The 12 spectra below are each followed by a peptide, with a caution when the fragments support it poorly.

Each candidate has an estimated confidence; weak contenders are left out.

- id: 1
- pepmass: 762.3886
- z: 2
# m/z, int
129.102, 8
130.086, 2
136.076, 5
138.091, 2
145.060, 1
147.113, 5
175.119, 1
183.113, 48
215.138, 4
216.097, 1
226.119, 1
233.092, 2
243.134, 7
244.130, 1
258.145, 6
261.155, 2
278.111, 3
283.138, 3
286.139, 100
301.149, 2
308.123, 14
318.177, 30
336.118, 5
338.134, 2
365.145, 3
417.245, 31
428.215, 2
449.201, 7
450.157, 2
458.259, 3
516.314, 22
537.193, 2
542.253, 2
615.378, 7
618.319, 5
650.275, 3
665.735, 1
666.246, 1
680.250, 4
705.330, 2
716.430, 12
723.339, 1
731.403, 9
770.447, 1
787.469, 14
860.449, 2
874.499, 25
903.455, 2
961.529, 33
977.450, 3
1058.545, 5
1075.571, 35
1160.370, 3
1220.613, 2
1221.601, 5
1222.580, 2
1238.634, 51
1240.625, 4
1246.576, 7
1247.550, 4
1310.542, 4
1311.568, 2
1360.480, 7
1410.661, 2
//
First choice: LD[+57.0215]YNSSATVVVGNK
Reliability: 0.60
Runners-up: [+57.0215]-LDYNSSATVVVGNK [0.15]
These differ only in where the modification sits.
Peak annotations (first sequence):
mz,ion
129.102,y1-18
130.086,y1-17
136.076,Y immonium
147.113,y1
244.130,y2-17
258.145,a2
261.155,y2
278.111,int YN
286.139,b2
301.149,y3-17
308.123,int D[+57.0215]Y-28
318.177,y3
336.118,int D[+57.0215]Y
365.145,int YNS
417.245,y4
449.201,b3
516.314,y5
537.193,int D[+57.0215]YNS
615.378,y6
650.275,b5
716.430,y7
770.447,y8-17
787.469,y8
874.499,y9
961.529,y10
1058.545,y11-17
1075.571,y11
1220.613,y12-18
1221.601,y12-17
1238.634,y12

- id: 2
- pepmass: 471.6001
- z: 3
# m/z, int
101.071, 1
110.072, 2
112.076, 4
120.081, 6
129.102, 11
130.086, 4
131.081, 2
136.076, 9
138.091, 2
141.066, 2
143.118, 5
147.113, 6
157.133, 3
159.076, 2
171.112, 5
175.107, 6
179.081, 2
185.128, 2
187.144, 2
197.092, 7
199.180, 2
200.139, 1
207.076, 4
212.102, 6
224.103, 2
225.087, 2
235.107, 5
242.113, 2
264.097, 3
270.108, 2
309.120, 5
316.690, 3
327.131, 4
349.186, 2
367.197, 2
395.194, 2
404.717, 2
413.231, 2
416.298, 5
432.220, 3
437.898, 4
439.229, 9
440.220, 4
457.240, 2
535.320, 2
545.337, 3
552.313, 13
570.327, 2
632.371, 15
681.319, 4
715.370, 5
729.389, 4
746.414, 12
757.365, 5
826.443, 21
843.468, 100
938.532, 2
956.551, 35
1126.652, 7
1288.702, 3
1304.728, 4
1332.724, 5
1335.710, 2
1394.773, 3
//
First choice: [+57.0215]-QTGILPNSELRK
Reliability: 0.55
Peak annotations:
mz,ion
101.071,Q immonium
129.102,y1-18
130.086,y1-17
131.081,int TG-28
141.066,int TG-18
143.118,int GI-28
147.113,y1
159.076,int TG
171.112,int GI
200.139,y3-17^2+
212.102,int PN
270.108,b2-17
316.690,y5^2+
327.131,b3-17
413.231,y7-18^2+
416.298,y3
439.229,b4-18
440.220,b4-17
457.240,b4
535.320,y9^2+
545.337,y4
552.313,b5-18
570.327,b5
632.371,y5
729.389,y6-17
746.414,y6
826.443,y7-17
843.468,y7
938.532,y8-18
956.551,y8
1126.652,y10

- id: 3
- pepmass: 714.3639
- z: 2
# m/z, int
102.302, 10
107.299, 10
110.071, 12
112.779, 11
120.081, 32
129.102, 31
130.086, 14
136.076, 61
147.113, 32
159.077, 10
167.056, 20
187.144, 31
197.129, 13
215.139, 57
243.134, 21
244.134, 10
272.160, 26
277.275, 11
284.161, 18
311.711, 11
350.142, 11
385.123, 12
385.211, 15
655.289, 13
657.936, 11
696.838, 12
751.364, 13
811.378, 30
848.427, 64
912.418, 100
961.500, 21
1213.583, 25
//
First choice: LTSTITGVE[+57.0215]M[+15.9949]FR
Reliability: 0.40
Peak annotations:
mz,ion
120.081,F immonium
159.077,int TG
187.144,a2
197.129,b2-18
215.139,b2
272.160,int ITG
284.161,b3-18
385.211,b4-18
655.289,y4
811.378,y6
848.427,y7-64
912.418,y7
1213.583,y10

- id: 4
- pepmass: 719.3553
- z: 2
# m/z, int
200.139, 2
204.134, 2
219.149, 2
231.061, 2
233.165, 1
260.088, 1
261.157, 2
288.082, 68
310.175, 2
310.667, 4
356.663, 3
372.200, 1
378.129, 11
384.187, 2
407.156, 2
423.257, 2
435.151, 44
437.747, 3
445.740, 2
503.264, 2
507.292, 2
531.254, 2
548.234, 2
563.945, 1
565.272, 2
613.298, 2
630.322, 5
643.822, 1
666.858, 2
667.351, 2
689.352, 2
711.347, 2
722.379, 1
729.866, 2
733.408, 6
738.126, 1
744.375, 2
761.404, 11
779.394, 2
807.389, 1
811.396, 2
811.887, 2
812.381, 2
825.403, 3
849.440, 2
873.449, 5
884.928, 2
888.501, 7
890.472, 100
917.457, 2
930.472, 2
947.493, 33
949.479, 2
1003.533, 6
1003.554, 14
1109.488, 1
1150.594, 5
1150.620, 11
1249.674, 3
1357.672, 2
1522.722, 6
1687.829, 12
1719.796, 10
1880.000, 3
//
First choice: [+57.0215]-DDFLPANTFVNK
Reliability: 0.40
Runners-up: DD[+57.0215]FLPANTFVNK [0.15]; D[+57.0215]DFLPANTFVNK [0.15]
These differ only in where the modification sits.
Peak annotations (first sequence):
mz,ion
260.088,a2
261.157,y2
288.082,b2
384.187,int PANT
407.156,a3
435.151,b3
445.740,y8^2+
507.292,y4
531.254,int PANTF
548.234,b4
630.322,int PANTFV
722.379,y6
873.449,y8-17
890.472,y8
1003.554,y9
1150.620,y10

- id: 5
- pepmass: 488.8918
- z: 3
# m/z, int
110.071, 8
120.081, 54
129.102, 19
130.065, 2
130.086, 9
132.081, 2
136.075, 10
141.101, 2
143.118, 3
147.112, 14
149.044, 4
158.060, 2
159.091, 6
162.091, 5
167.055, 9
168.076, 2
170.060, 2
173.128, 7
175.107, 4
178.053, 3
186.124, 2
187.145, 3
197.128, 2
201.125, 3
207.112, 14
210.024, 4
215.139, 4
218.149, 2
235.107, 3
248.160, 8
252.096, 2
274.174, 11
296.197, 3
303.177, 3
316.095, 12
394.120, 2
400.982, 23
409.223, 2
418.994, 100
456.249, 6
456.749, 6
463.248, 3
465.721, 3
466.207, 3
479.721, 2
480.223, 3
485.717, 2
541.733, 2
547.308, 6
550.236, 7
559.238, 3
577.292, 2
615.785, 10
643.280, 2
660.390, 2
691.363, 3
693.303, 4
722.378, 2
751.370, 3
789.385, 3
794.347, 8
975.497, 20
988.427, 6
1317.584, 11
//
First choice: FSIEGHTDS[+27.9949]TGSAK
Reliability: 0.80
Peak annotations:
mz,ion
110.071,H immonium
120.081,F immonium
129.102,y1-18
130.086,y1-17
147.112,y1
201.125,y2-17
207.112,a2
218.149,y2
235.107,b2
463.248,y5
466.207,y9^2+
485.717,y10-18^2+
550.236,y11-18^2+
559.238,y11^2+
615.785,y12^2+
693.303,y7
794.347,y8
988.427,y10
1317.584,y13

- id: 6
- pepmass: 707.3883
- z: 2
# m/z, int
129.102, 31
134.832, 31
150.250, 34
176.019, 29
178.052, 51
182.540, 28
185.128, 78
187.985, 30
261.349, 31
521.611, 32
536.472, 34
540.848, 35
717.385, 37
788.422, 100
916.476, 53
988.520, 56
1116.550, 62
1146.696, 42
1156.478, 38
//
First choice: AIIEAQAAAE[+57.0215]TIR
Reliability: 0.35
Peak annotations:
mz,ion
185.128,b2
717.385,y6
788.422,y7
916.476,y8
1116.550,y10

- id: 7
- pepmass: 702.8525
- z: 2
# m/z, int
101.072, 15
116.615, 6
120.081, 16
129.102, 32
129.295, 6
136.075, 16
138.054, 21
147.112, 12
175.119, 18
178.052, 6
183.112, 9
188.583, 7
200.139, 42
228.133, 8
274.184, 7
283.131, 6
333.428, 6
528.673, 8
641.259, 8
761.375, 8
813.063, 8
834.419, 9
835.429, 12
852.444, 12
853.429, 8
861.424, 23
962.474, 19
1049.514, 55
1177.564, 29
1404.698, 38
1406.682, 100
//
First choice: NLQSTT[+27.9949]ITDEVR
Reliability: 0.45
Runners-up: NLQSTTIT[+27.9949]DEVR [0.45]
These differ only in where the modification sits.
From protein: Predicted pyrophosphatase or phosphodiesterase, AlkP superfamily (SAMN05444388_102662, A0A1M5JRF8)
Peak annotations (first sequence):
mz,ion
101.072,Q immonium
175.119,y1
200.139,a2
228.133,b2
274.184,y2
861.424,y7
962.474,y8
1049.514,y9
1177.564,y10
1404.698,precursor

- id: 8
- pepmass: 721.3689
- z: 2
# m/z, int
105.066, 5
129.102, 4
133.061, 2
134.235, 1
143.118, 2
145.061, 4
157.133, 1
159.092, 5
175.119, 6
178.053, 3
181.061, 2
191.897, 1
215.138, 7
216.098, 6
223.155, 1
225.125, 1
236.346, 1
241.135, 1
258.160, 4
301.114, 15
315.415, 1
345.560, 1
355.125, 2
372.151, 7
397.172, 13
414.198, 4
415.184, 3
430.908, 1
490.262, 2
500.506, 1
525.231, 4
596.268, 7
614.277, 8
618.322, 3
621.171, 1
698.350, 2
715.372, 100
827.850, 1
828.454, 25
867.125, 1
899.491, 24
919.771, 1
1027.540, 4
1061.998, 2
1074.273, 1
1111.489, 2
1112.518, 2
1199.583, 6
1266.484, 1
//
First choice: EID[+57.0215]QALPGASVER
Reliability: 0.75
Peak annotations:
mz,ion
175.119,y1
215.138,a2
216.098,int GAS
225.125,b2-18
301.114,int D[+57.0215]Q
372.151,int D[+57.0215]QA
397.172,b3-18
414.198,int ID[+57.0215]Q
415.184,b3
490.262,y4
525.231,b4-18
596.268,b5-18
614.277,b5
618.322,y6
698.350,y7-17
715.372,y7
828.454,y8
899.491,y9
1027.540,y10
1199.583,y11

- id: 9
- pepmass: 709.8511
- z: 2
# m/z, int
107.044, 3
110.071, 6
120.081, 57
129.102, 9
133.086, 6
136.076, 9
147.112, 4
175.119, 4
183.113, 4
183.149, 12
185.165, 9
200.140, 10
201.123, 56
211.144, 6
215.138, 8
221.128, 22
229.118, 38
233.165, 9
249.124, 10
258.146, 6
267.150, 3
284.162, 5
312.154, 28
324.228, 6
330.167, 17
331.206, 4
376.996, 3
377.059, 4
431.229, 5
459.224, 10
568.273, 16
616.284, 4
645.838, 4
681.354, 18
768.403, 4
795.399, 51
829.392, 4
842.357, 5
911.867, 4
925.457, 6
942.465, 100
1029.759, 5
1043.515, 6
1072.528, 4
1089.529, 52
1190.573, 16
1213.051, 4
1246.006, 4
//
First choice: DLTFFNLT[+27.9949]YTR
Reliability: 0.45
Runners-up: DLTFFNLTYT[+27.9949]R [0.45]
These differ only in where the modification sits.
Peak annotations (first sequence):
mz,ion
120.081,F immonium
136.076,Y immonium
175.119,y1
201.123,a2
215.138,int LT
221.128,int TF-28
229.118,b2
249.124,int TF
312.154,b3-18
330.167,b3
459.224,b4-18
568.273,y4
681.354,y5
795.399,y6
925.457,y7-17
942.465,y7
1072.528,y8-17
1089.529,y8
1190.573,y9

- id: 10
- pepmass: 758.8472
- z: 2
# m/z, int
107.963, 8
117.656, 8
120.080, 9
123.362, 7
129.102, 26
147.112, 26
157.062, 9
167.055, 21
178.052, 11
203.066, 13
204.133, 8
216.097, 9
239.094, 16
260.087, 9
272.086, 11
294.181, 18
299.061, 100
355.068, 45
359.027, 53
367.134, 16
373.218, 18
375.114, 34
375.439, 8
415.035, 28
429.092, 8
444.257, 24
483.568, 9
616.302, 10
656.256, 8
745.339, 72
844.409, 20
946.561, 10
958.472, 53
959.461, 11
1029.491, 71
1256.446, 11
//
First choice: SDGDLANVED[+57.0215]APTR
Reliability: 0.70
Peak annotations:
mz,ion
203.066,b2
260.087,b3
373.218,y3
375.114,b4
444.257,y4
616.302,y5
656.256,b7-17
745.339,y6
844.409,y7
958.472,y8
1029.491,y9

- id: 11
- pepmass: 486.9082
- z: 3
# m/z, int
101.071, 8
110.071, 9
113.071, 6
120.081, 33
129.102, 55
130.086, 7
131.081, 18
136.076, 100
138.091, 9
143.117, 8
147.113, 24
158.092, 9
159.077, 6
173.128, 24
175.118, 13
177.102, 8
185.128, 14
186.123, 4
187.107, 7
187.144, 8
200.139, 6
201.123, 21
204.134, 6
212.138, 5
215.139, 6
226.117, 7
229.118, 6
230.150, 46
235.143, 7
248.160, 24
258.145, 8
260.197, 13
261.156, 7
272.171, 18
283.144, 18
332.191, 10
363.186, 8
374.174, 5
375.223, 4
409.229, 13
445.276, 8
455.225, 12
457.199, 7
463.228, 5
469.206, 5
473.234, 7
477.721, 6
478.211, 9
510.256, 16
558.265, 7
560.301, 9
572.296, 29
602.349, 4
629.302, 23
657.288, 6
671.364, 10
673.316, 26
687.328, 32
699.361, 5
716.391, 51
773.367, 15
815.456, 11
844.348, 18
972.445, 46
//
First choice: [+57.0215]-KGETVDVYFDTK
Reliability: 0.35
Runners-up: KGE[+57.0215]TVDVYFDTK [0.25]; K[+57.0215]GETVDVYFDTK [0.10]
These differ only in where the modification sits.
Peak annotations (first sequence):
mz,ion
113.071,b2-18^2+
120.081,F immonium
129.102,y1-18
130.086,y1-17
136.076,Y immonium
147.113,y1
186.123,b1
226.117,b2-17
230.150,y2-18
248.160,y2
363.186,y3
455.225,b4-18
473.234,b4
510.256,y4
572.296,b5
673.316,y5
687.328,b6

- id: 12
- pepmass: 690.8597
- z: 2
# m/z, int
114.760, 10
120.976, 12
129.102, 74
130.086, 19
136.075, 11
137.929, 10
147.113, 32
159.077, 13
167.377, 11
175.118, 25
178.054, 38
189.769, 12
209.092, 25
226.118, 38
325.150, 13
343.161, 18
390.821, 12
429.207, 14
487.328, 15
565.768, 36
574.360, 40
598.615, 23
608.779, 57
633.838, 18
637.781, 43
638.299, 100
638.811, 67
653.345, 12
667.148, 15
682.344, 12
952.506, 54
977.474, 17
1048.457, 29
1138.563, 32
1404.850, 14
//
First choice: NKE[+57.0215]NTYSLNIK
Reliability: 0.75
Peak annotations:
mz,ion
129.102,y1-18
130.086,y1-17
136.075,Y immonium
147.113,y1
226.118,b2-17
429.207,b3
487.328,y4
574.360,y5
633.838,y10^2+
682.344,precursor-17^2+
952.506,y8
1138.563,y9

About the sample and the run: This sample is of Flavobacterium johnsoniae origin. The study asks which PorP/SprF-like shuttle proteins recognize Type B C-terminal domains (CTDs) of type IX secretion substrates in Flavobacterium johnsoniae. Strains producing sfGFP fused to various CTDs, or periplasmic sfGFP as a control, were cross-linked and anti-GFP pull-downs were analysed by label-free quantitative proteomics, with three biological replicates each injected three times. Digestion: trypsin. Instrument = Q Exactive Plus. Multiply charged fragments may be listed at their singly charged m/z, since the data were charge-deconvoluted.